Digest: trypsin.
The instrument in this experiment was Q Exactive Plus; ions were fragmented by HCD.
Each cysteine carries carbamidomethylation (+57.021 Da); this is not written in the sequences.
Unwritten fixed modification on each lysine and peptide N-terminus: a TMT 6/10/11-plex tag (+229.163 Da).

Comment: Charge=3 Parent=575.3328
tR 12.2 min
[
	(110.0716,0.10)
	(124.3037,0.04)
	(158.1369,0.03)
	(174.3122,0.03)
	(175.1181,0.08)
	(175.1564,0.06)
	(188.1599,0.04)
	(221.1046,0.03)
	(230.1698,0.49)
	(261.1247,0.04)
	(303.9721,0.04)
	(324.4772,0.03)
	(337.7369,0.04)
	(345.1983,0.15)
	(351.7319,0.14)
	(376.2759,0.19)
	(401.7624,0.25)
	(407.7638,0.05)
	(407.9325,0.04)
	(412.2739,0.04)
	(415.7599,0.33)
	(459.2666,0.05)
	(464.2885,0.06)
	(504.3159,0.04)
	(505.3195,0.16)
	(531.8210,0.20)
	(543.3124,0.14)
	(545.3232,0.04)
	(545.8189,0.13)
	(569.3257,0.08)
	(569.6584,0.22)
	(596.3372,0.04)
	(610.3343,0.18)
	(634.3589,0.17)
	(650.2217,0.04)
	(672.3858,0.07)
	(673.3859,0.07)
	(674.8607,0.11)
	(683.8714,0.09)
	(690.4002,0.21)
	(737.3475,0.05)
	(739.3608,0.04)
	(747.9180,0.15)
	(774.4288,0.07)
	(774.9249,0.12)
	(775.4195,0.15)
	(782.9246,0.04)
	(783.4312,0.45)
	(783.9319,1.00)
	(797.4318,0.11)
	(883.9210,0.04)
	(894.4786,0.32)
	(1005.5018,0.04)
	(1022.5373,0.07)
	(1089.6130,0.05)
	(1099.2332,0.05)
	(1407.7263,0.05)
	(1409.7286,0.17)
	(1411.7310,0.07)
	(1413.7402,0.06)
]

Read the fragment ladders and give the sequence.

The precursor sits at m/z 575.3328 with charge 3+, so the neutral mass is 1722.977 Da.

y series, read from the C-terminus, beginning at water plus a proton (19.018):
y1 376.2759: +357.2581 = K(+229.16)
y2 505.3195: +129.0436 = a mass that would fit E
y3 634.3589: +129.0394 = E
y4 797.4318: +163.0729 = Y
y5 894.4786: +97.0468 = P
y6 1022.5373: +128.0587 = Q
Gap from the last y ion to MH+: 701.45 = perhaps D + K(+229.16), after taking off the terminal +229.16 (order unknown)

Together the steps give {701.45}QPYE{129.0436}K, with each open stretch written as its mass.

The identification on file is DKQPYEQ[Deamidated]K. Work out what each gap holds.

The gap of 701.45 is [TMT6plex]-DK[TMT6plex], calculated 701.448.
The gap of 129.0436 is Q[Deamidated], calculated 129.043.
Total: 1722.976 Da calculated, 1722.977 Da from the precursor.

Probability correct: 99%
Annotated peaks:
ion	m/z
whole tag	230.1698
b1	345.1983
b2^2	351.7319
y1	376.2759
b3^2	415.7599
b4^2	464.2885
y2	505.3195
b5^2	545.8189
p-H2O^3	569.3257
p-NH3^3	569.6584
b6^2	610.3343
y3	634.3589
b7^2	674.8607
y7^2	690.4002
y4	797.4318
y5	894.4786
y6-NH3	1005.5018
y6	1022.5373